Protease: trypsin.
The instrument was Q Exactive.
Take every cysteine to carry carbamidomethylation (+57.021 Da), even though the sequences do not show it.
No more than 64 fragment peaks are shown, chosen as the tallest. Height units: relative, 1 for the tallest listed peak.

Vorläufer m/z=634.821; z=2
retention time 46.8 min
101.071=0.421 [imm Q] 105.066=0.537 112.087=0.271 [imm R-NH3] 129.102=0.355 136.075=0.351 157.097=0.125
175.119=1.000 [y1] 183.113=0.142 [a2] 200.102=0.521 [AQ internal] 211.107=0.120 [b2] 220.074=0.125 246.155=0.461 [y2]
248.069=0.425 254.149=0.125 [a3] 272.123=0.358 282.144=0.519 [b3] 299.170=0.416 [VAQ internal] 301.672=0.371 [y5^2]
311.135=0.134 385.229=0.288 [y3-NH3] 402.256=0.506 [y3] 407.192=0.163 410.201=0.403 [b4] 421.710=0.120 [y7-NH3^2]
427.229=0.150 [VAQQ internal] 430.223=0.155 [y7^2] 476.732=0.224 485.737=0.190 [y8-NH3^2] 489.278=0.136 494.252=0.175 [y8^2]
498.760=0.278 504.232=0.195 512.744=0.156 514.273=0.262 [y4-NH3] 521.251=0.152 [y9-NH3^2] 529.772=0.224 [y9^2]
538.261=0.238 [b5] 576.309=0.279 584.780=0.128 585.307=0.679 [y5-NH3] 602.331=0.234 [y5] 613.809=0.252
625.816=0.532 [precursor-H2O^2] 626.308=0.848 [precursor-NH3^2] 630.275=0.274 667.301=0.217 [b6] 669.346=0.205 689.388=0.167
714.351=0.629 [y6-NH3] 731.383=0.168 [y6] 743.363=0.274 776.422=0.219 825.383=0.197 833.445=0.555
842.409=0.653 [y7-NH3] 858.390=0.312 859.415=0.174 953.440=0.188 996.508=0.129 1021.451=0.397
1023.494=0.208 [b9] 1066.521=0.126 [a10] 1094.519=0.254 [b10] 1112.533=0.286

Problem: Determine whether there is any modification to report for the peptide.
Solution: Yes. On the peptide: cyclisation to pyroglutamate on the N-terminus.

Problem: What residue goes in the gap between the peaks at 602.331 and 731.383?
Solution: The difference is 129.052, which corresponds to glutamate (E), residue mass 129.043.

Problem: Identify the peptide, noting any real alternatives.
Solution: [Gln->pyro-Glu]-QVAQQEAERAR, 99%

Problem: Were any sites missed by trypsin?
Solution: Yes: after R9 (1 in all).

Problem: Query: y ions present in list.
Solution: y1, y2, y3, y5, y6, y7, y8 and y9.